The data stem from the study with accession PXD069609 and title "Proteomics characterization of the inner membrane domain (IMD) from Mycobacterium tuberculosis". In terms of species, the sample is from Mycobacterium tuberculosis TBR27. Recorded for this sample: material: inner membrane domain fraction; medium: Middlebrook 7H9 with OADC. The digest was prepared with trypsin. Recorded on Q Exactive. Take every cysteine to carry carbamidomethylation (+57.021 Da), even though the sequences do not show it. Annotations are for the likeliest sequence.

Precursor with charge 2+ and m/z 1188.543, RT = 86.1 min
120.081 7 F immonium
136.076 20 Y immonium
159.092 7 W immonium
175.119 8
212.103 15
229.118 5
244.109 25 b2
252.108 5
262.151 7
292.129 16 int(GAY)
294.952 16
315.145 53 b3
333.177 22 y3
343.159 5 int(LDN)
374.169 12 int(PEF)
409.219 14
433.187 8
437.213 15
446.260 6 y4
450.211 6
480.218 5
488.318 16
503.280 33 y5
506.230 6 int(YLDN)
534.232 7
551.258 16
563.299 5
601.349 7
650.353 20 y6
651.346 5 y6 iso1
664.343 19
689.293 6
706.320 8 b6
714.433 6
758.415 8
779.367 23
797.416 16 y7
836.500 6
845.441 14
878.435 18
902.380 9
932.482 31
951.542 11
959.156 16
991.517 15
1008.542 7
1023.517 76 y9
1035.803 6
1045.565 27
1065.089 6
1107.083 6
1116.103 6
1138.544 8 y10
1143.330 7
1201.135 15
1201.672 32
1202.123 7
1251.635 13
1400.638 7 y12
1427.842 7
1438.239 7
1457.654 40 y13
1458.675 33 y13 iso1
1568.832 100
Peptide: WGAYLDNVGDFDPEFFGIGEK
How sure: 99%
Other possibilities: none found
Chemical formula: C112H150N24O34; Bond coverage: 12 of 20; From protein: Mycocerosic acid synthase-like polyketide synthase (pks5, O53901); Residues: 75-95; Organism: Mycobacterium tuberculosis; Order not fixed by the main ion series: W1-G2, Y4-D6, N7-V8, D10-F11, P13-E14, G19-K21